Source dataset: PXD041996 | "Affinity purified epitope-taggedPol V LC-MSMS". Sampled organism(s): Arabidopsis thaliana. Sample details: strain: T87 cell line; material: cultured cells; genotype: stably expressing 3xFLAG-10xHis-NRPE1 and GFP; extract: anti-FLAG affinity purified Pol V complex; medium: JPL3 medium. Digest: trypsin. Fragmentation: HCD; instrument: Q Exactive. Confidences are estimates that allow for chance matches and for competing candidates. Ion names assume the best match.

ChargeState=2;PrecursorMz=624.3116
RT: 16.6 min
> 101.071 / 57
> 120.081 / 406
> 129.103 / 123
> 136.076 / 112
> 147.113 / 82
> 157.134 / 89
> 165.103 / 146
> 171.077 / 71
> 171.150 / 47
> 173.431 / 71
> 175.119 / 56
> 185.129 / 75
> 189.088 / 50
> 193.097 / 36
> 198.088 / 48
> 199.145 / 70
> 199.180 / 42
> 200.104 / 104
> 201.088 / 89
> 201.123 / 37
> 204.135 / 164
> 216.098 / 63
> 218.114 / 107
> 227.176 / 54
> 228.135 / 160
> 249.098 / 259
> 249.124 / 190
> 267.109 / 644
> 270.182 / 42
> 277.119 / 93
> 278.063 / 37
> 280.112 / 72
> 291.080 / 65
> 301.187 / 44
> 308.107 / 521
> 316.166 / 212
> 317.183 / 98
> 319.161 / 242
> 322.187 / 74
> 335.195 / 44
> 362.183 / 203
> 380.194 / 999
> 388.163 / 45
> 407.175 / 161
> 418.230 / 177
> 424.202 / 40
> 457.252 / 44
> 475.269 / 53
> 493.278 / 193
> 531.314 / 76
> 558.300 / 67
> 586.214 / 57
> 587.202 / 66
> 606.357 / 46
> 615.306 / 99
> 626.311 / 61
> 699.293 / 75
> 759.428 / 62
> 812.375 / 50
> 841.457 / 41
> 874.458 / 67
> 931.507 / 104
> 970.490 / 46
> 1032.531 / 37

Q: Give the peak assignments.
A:
147.113	y_1 +K
204.135	y_2 +G
319.161	y_3 +N(+0.98)
418.230	y_4 +V
531.314	y_5 +I
759.428	y_7 +DL
874.458	y_8 +D
1032.531	y_10 +SA
216.098	b_2 +QS
129.103	y_1-H2O
198.088	b_2-H2O
586.214	b_6-H2O
587.202	b_6-NH3
699.293	b_7-H2O
812.375	b_8-H2O
101.071	a_1
615.306	p-H2O²⁺

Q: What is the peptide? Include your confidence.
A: QSSADDLIVN(+0.98)GK
P(correct): 99%

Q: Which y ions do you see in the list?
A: y1, y2, y3, y4, y5, y7, y8 and y10.

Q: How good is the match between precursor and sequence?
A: The calculated value is m/z 624.3093, and the resulting error is +3.6 ppm.

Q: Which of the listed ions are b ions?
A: b2.